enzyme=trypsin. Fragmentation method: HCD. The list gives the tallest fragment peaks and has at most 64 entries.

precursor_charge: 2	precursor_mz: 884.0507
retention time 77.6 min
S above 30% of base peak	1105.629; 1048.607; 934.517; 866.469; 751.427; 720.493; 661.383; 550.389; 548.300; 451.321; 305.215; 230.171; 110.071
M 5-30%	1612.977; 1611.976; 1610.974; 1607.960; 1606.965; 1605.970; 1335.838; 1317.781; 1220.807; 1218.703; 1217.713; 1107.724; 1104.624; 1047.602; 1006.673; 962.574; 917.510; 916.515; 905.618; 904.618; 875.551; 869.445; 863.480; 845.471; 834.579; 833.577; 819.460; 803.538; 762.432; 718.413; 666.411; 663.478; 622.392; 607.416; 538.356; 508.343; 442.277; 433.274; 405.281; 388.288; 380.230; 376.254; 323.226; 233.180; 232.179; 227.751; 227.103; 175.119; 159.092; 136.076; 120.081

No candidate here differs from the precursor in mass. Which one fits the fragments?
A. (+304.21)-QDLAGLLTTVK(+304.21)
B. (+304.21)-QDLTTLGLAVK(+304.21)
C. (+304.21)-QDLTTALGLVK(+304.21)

C, (+304.21)-QDLTTALGLVK(+304.21).

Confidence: 0.99
Annotation:
451.32,y1
548.30,b2
720.49,y4
305.22,cleaved tag
934.52,b6
550.39,y2
661.38,b3
863.48,b5
433.27,b1
1047.60,b7
762.43,b4
1104.62,b8
916.52,b6-H2O
1317.78,y10-NH3
833.58,y5
904.62,y6
845.47,b5-H2O
405.28,a1
1217.71,b9
663.48,y3